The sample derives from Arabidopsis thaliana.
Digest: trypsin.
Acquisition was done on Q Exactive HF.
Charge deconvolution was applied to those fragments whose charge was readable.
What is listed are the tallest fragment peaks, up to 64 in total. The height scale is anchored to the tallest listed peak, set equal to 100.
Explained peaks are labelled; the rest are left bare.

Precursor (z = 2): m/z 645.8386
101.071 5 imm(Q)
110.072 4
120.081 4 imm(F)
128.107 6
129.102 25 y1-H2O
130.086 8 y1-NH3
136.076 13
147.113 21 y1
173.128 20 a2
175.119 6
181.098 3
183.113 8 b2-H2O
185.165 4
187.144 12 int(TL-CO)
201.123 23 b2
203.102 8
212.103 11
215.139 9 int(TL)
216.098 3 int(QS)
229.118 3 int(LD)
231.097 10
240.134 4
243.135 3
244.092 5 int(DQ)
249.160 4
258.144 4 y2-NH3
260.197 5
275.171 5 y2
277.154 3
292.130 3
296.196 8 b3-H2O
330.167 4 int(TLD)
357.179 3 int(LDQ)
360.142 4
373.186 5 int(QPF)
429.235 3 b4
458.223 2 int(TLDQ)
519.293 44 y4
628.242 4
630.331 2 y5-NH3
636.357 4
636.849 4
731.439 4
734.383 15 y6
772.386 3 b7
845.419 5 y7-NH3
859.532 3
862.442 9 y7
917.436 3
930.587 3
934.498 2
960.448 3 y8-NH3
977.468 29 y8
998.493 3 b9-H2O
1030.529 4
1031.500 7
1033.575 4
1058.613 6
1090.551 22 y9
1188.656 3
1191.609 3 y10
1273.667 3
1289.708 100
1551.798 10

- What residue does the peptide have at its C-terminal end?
  Lysine (K)

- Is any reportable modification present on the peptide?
  No, nothing to report.

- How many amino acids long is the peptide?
  Residue count: 11.

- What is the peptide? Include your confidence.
    VTLDQSQPFQK | confident